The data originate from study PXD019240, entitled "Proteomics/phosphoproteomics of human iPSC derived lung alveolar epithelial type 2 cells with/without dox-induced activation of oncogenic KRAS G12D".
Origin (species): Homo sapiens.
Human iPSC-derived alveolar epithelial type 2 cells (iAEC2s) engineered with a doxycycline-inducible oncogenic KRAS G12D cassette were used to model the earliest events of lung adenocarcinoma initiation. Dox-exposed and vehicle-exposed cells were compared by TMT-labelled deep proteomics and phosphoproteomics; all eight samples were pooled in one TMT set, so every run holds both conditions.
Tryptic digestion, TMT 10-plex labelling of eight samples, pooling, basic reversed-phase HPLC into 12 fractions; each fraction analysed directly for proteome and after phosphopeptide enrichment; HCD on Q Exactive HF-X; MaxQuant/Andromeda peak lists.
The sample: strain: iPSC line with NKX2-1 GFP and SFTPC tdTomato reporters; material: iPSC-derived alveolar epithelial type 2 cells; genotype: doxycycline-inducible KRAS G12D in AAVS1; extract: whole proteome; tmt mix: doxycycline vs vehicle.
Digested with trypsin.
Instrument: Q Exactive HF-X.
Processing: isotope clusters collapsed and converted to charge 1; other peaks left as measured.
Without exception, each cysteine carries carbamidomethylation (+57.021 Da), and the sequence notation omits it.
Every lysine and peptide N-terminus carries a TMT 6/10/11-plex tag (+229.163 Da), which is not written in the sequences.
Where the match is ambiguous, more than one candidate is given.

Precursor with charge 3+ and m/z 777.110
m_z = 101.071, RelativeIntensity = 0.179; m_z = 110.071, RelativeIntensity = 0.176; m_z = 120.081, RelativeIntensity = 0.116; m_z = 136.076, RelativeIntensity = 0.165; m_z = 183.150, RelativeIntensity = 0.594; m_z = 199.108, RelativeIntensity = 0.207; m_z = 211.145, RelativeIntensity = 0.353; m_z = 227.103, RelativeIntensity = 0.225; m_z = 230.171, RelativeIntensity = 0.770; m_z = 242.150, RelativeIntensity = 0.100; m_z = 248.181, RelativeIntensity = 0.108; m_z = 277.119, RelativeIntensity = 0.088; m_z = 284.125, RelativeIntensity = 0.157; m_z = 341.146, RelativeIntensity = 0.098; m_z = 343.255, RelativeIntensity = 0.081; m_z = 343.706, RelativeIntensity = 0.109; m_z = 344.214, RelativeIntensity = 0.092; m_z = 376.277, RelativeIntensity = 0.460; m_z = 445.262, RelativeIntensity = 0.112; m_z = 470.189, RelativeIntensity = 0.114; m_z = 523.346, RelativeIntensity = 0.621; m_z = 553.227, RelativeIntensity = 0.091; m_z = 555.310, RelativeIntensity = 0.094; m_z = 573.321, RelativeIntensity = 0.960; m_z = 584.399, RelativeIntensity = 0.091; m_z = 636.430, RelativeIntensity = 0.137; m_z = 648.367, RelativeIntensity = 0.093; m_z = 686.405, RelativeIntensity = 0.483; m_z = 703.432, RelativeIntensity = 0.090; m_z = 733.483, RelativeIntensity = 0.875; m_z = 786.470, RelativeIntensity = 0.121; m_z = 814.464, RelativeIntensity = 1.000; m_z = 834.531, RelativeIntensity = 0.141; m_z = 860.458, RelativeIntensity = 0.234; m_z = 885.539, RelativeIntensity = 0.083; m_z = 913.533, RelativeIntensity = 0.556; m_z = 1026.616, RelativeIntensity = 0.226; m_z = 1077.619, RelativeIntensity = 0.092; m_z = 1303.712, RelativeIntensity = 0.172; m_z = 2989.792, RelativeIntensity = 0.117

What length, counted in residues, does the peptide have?
The peptide is 17 residues long.

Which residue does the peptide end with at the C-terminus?
K, lysine.

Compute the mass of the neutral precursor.
Computed: 2328.308 Da. Method: (m/z − 1.00728) × 3.

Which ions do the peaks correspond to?
* 376.277 = y1
* 523.346 = y2
* 636.430 = y3
* 733.483 = y4
* 834.531 = y5
* 1077.619 = y8
* 1303.712 = y10
* 344.214 = b1
* 445.262 = b2
* 573.321 = b3
* 686.405 = b4
* 814.464 = b5
* 913.533 = b6
* 1026.616 = b7
* 555.310 = b3-18
* 786.470 = a5
* 885.539 = a6
* 183.150 = internal-LP-28
* 199.108 = internal-TP
* 211.145 = internal-LP
* 227.103 = internal-PE
* 242.150 = internal-QI
* 284.125 = internal-PEG
* 341.146 = internal-PEGG
* 470.189 = internal-PEGGE
* 101.071 = Imm-Q
* 120.081 = Imm-F
* 230.171 = cleaved tag

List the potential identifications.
{"NTQIQVLPEGGETPIFK": "very high"}

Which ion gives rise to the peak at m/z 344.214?
The annotation at m/z 344.214 is b1, which stands for the first residue (N), charge 1+.

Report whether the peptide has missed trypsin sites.
Missed cleavages: none.